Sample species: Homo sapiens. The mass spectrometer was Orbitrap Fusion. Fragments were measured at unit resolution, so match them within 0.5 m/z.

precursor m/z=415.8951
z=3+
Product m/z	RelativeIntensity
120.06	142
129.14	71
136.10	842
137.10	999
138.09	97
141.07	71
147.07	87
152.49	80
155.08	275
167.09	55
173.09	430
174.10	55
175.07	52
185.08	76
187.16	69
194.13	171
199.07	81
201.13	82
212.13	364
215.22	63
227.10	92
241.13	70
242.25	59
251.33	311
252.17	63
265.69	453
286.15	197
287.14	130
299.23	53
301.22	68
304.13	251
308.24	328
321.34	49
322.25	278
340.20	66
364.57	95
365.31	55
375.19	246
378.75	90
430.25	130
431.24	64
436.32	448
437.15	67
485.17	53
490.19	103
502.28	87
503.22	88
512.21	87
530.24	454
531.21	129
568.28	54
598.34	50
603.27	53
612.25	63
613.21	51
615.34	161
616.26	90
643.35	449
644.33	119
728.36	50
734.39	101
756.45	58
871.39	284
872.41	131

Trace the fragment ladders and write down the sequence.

A precursor at m/z 415.8951 with charge 3+ means a neutral mass of 1244.663 Da.

y series from the C-terminal end, starting value H2O + H+ (19.018):
y? 155.08: +136.06 = an unread stretch
y? 212.13: +57.05 = G
y? 375.19: +163.06 = Y
y? 490.19: +115.00 = D
y? 603.27: +113.08 = L/I
Mass difference, last y ion to MH+: 642.40 = an unread stretch

b ions, from the N-terminus, starting at a proton (1.007):
b2 304.13: +303.12 = a gap consistent with F + R, or M(+15.99) + R
b4 530.24: +226.11 = a gap consistent with E + P, or L/I + L/I
b5 643.35: +113.11 = L/I
b6 756.45: +113.10 = L/I
b7 871.39: +114.94 = D
How far from the last b ion to MH+ minus water? 356.27 = an unread stretch

What the steps support is {303.12}{226.11}LLDYG{136.06}; they leave the rest open. I and L are not distinguished.

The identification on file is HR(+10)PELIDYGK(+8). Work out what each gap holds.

HR(+10) accounts for the 303.12 gap (calc. 303.168).
PE accounts for the 226.11 gap (calc. 226.095).
K(+8) accounts for the 136.06 gap (calc. 136.109).
Calculated mass 1244.663 Da; observed 1244.663 Da.

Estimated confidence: 0.99
What each peak is:
155.08,y1
212.13,y2
375.19,y3
490.19,y4
603.27,y5
304.13,b2
201.13,b3^2
530.24,b4
265.69,b4^2
643.35,b5
322.25,b5^2
756.45,b6
378.75,b6^2
871.39,b7
436.32,b7^2
137.10,y1-H2O
194.13,y2-H2O
286.15,b2-H2O
512.21,b4-H2O
502.28,a4
136.10,Imm-Y
531.21,b4+i
644.33,b5+i
872.41,b7+i